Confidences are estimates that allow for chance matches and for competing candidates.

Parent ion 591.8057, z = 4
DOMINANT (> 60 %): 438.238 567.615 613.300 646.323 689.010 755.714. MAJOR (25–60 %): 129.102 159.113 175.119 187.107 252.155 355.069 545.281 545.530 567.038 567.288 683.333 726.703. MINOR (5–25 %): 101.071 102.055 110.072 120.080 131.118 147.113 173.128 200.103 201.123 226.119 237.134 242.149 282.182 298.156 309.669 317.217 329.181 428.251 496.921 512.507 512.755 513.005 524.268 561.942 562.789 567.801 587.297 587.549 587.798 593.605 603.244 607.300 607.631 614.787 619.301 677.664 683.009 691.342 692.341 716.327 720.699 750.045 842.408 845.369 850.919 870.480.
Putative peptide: VSLQVHPDRVGEGDKEDATRR
Confidence: 99%
Mods: none; Formula: C97H162N34O35; Monoisotopic mass: 2363.1942 Da; Explained intensity: 70%; Neutral mass: 2363.194 Da; Order not fixed by the main ion series: P7-D8, R9-D14, K15-E16, A18-R20
Peaks accounted for:
175.119: y1
252.155: y4^2
309.669: y5^2
438.238: y7^2
496.921: y13^3
850.919: y15^2
567.615: y15^3
613.300: y16^3
646.323: y17^3
689.010: y18^3
726.703: y19^3
545.281: y19^4
755.714: y20^3
567.038: y20^4
187.107: b2
428.251: b4
842.408: y15-17^2
282.182: b3-18
159.113: a2
587.297: precursor-18^4
587.549: precursor-17^4
173.128: internal SL-28
201.123: internal SL
237.134: internal VH
242.149: internal LQ
329.181: internal SLQ
101.071: imm(Q)
102.055: imm(E)
110.072: imm(H)
545.530: y19^4 13C
567.288: y20^4 13C
587.798: precursor-17^4 13C

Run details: Source species: Homo sapiens. Recorded for this sample: strain: primary erythroid progenitor (CFU-E) cells; material: whole cell lysate; clinical group: healthy donor; treatment: unstimulated, growth factor deprived; method: label-free LC-MS/MS, Q Exactive. The digesting enzyme was trypsin. The experiment used HCD for fragmentation.